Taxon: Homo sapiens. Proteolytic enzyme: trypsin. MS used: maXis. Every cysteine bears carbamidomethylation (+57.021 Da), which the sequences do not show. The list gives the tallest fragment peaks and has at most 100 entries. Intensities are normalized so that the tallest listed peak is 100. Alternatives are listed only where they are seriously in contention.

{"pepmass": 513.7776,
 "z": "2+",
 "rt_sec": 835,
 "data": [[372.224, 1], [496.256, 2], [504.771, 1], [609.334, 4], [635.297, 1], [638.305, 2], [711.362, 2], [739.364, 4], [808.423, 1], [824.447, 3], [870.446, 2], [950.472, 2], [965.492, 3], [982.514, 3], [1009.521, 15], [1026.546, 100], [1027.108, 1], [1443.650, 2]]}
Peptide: RNFGYTLR
Probability correct: 90%
Chemical formula: C46H71N15O12; Theoretical neutral mass: 1025.5407 Da; Precursor error: -0.0 ppm; Matched intensity: 79%; Backbone bonds with an ion: 4 of 7; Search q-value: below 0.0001; Source protein: Heparin cofactor 2 (SERPIND1, P05546); Precursor neutral mass: 1025.541 Da; Order not shown by the fragments: N2-F3, G4-Y5, L7-R8
Fragment assignments:
372.224: y(3)-NH3
504.771: precursor-H2O^2
609.334: y(5)
638.305: b(5)
711.362: a(6)
739.364: b(6)
870.446: y(7)
1026.546: precursor